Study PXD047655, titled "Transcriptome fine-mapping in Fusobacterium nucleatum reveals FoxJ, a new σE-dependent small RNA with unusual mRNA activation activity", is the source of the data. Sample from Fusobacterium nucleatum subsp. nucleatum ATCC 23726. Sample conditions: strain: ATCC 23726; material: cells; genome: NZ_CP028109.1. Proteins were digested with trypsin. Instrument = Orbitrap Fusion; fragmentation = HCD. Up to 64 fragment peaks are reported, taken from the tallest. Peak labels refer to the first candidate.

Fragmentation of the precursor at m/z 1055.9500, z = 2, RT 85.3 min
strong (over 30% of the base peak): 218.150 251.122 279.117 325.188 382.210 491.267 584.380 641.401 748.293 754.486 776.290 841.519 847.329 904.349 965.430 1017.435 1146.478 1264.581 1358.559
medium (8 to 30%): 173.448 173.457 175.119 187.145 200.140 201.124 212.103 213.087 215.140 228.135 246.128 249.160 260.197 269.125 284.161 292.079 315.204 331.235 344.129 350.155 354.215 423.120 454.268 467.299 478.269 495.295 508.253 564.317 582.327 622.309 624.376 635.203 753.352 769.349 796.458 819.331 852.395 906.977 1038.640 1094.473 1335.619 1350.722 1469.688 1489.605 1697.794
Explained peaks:
- y2-H2O+, 200.140
- y2-NH3+, 201.124
- y2+, 218.150
- a2+, 251.122
- b2+, 279.117
- y3+, 331.235
- PDM internal, 344.129
- b3+, 350.155
- MMC[Carbamidomethyl] internal, 423.120
- y4+, 491.267
- y5+, 622.309
- PDMMC[Carbamidomethyl] internal, 635.203
- a6+, 748.293
- y6+, 753.352
- b6+, 776.290
- a7+, 819.331
- b7+, 847.329
- b8+, 904.349
- y8+, 965.430
- b9+, 1017.435
- y9+, 1094.473
- b10+, 1146.478
- y11+, 1264.581
- y12+, 1335.619
- b12+, 1358.559
- b13+, 1489.605
Proposed peptides:
* MFAC[Carbamidomethyl]EHAGIEPDMMC[Carbamidomethyl]IAK 99%
Molecular formula: C88H139N23O27S5
Monoisotopic mass: 2109.8814 Da
Intensity explained: 48%
Bond coverage: 12 of 17
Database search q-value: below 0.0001
Source protein: Adenosylmethionine-8-amino-7-oxononanoate aminotransferase (bioA, D5RA44)
Location: 268-285
Species: Fusobacterium nucleatum
Order not fixed by the main ion series: M1-F2, C4-H6, P11-D12, A17-K18